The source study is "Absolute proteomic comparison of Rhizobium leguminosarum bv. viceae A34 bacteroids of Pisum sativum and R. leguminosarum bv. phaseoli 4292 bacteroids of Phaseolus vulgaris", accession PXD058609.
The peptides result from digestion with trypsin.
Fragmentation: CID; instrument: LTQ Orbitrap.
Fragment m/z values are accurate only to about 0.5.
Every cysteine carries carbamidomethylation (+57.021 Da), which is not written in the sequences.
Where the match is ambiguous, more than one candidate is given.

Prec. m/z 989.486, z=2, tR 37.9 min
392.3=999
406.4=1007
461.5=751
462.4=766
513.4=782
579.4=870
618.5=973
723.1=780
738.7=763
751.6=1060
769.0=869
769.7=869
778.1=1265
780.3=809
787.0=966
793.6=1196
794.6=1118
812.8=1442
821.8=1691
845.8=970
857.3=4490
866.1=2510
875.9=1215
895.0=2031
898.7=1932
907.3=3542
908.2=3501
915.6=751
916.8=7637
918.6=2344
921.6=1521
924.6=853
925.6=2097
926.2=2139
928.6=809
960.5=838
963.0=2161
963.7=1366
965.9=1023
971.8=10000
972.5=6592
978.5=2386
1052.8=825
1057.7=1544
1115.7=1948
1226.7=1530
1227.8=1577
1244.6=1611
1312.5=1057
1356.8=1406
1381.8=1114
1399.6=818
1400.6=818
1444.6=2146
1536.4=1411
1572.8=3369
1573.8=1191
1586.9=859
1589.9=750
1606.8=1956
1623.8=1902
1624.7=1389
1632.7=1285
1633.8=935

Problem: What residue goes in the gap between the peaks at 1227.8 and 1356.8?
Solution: The spacing comes out at 129.0. That corresponds to glutamate (E), residue mass 129.0.

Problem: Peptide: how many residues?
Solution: Number of residues: 19.

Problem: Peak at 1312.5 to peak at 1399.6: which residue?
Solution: With a residue mass of 87.0, serine (S) matches the gap of 87.1.

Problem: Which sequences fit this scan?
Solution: AALVSHSNFGSRESESATK (almost certain, 99%)

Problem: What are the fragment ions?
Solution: y4 406.4, y8 907.3, y12 1312.5, y13 1399.6, y14²⁺ 769.0, y15 1623.8, y17²⁺ 918.6, b6 579.4, b8 780.3, b12 1227.8, b13 1356.8, b15 1572.8, b17²⁺ 866.1, b18²⁺ 916.8, y15-NH3 1606.8, y13 isotope 1400.6, b15 isotope 1573.8, y15 isotope 1624.7

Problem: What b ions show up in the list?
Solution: b6, b8, b12, b13, b15, b17 and b18.